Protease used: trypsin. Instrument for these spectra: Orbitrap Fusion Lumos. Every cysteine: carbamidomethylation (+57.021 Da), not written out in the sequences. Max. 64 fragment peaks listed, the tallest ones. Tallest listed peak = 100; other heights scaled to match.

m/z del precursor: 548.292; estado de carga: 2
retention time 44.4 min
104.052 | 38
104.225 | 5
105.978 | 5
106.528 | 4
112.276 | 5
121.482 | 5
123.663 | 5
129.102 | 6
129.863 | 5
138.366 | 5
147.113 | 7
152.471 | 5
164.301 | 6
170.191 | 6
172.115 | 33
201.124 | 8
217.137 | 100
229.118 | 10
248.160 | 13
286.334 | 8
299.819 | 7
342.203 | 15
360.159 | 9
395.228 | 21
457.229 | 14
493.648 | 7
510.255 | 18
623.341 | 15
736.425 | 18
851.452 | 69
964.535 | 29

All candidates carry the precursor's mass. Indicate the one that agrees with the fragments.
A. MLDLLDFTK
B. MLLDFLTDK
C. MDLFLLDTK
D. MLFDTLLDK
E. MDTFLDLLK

A = MLDLLDFTK.

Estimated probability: 99%
Ion assignments:
y1+	147.113
y2+	248.160
y3+	395.228
y4+	510.255
y5+	623.341
y6+	736.425
y7+	851.452
y8+	964.535
b3+	360.159
y1-H2O+	129.102
a2+	217.137
int. LD-CO	201.124
int. LD	229.118
int. LDL	342.203
int. DLLD	457.229
imm(M)	104.052